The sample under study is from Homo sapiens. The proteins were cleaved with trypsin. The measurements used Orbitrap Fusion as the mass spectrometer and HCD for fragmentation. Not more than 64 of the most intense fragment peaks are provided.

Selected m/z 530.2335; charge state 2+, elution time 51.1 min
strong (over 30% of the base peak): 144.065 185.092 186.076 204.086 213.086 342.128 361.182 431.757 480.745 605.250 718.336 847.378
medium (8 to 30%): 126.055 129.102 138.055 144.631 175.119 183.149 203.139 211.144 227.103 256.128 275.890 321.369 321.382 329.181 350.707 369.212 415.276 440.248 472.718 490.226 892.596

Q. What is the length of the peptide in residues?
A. The peptide has 9 residues.

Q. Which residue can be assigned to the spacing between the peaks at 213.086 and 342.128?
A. With a residue mass of 129.043, glutamate (E) matches the gap of 129.042.

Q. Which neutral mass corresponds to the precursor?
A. Subtract 1.00728 from the m/z and multiply the result by 2: 1058.452 Da.

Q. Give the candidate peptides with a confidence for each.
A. DPELDEGER [99%]

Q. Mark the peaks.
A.
175.119  y1
185.092  a2
213.086  b2
227.103  int(PE)
342.128  b3
361.182  y3
472.718  y8^2+
490.226  y4
605.250  y5
718.336  y6
847.378  y7

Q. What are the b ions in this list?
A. b2 and b3.

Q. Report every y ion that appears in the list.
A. y1, y3, y4, y5, y6, y7 and y8.